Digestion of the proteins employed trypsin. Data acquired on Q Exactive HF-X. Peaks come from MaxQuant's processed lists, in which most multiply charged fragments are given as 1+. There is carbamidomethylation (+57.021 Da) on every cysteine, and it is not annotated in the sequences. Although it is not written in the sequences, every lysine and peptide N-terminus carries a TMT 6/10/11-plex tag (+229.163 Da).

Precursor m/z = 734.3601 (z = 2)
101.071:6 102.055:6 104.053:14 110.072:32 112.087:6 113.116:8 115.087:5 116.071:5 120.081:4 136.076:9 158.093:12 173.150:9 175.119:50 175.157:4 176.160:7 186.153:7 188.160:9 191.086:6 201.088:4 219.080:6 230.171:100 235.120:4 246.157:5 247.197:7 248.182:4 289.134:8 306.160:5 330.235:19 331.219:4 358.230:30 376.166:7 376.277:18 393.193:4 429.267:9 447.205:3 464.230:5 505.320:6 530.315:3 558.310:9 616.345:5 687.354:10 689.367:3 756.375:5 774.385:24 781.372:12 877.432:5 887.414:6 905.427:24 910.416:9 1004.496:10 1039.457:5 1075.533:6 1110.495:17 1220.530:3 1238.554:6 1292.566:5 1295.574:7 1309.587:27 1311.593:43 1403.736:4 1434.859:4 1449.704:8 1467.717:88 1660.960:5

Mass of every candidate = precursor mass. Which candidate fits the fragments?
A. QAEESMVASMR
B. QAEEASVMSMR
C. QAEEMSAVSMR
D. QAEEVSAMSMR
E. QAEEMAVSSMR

The answer is A. Ion types: b and y; matched: 16 for A, 12 for B, 13 for C, 12 for D and 12 for E.

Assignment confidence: 99%
Peaks accounted for: 175.119 is y1+, 306.160 is y2+, 393.193 is y3+, 464.230 is y4+, 781.372 is y7+, 910.416 is y8+, 1039.457 is y9+, 1110.495 is y10+, 358.230 is b1+, 429.267 is b2+, 558.310 is b3+, 687.354 is b4+, 774.385 is b5+, 905.427 is b6+, 1004.496 is b7+, 1075.533 is b8+, 158.093 is y1-NH3+, 289.134 is y2-NH3+, 376.166 is y3-NH3+, 447.205 is y4-NH3+, 756.375 is b5-H2O+, 887.414 is b6-H2O+, 330.235 is a1+, 530.315 is a3+, 877.432 is a6+, 1467.717 is p+, 101.071 is Q immonium, 102.055 is E immonium, 104.053 is M immonium, 112.087 is R-NH3 immonium, 230.171 is tag ion